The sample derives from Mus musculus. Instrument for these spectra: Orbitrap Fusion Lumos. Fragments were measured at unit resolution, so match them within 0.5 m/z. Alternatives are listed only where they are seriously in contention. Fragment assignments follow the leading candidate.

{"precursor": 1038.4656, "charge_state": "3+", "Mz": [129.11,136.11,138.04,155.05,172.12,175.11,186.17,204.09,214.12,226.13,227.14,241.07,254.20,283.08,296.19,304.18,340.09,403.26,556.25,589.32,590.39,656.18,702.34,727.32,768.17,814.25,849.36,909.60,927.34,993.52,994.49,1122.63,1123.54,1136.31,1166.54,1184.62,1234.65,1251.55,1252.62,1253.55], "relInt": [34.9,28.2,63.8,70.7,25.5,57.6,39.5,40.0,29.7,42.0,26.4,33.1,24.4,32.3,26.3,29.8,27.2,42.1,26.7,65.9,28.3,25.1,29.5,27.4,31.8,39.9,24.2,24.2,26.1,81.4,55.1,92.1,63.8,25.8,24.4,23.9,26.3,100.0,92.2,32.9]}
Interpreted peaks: none
Sequence: none found